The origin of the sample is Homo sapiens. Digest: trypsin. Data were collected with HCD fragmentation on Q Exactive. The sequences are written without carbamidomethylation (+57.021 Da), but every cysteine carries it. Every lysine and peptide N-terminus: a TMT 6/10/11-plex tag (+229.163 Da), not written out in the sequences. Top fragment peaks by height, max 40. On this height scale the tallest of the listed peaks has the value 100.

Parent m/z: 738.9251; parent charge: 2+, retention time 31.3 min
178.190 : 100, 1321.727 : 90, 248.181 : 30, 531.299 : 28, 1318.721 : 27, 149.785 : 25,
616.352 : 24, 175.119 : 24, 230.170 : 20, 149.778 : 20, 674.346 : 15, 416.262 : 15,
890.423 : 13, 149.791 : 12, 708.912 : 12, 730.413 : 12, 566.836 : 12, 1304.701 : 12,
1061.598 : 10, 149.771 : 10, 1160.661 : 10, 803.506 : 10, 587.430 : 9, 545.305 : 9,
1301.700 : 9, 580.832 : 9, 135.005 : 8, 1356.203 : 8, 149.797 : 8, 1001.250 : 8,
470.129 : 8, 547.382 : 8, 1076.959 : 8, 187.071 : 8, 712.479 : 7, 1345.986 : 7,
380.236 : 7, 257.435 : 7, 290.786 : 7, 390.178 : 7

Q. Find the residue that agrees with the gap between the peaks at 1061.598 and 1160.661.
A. A residue mass of 99.068, that of valine (V), matches the observed gap of 99.063.

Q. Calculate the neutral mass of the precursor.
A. 1475.836 Da, found by subtracting 1.00728 from the m/z and multiplying the difference by 2.

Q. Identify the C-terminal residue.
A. R (arginine).

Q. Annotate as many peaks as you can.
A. 531.299 b5++; 616.352 b7++; 175.119 y1; 230.170 intact tag; 674.346 y6; 416.262 y4; 890.423 y8; 730.413 parent-NH3++; 1061.598 b5; 1160.661 b6; 803.506 b3; 587.430 b1; 545.305 y5; 580.832 b6++

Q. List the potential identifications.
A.
  KSEEEVAAR, probability 0.99

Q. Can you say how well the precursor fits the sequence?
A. The m/z calculates to 738.9248, so the error is +0.5 ppm.

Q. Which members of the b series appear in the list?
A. b1, b3, b5, b6 and b7.

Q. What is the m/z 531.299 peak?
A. That peak, m/z 531.299, is b5++: the first 5 residues (KSEEE), charge 2+.